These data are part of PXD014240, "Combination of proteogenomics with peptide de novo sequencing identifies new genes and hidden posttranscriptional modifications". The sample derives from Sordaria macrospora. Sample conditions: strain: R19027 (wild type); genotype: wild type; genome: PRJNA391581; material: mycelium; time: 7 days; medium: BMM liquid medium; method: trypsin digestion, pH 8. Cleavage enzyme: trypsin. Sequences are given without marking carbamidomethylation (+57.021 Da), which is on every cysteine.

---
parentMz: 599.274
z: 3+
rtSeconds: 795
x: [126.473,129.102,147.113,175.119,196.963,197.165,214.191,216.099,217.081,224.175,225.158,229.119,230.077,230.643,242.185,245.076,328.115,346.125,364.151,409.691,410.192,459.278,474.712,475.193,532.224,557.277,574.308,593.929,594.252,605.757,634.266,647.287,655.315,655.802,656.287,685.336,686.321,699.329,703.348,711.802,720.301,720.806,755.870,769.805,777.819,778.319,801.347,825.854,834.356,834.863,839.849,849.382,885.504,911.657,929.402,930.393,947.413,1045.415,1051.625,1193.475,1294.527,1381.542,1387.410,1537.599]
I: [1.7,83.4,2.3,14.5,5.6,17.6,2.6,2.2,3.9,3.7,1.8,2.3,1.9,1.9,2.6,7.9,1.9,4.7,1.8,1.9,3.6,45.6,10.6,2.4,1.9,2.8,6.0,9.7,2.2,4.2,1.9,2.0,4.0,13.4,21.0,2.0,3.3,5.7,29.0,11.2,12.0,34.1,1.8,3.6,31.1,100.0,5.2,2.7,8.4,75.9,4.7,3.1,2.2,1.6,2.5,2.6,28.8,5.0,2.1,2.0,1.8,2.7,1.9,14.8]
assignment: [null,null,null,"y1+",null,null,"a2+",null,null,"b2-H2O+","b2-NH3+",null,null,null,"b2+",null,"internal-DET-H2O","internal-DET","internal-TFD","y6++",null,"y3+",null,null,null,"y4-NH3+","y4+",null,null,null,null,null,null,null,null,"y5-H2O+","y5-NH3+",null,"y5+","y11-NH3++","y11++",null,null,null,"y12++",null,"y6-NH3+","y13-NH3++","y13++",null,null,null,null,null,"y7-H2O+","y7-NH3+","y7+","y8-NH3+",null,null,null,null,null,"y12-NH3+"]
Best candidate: KIDETFDEDEDQRR
Posterior probability: 0.99
PTMs: none; Monoisotopic mass: 1794.8020 Da; Share of listed intensity explained: 36%; Bonds covered: 9 of 13; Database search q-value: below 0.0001; Measured neutral mass: 1794.800 Da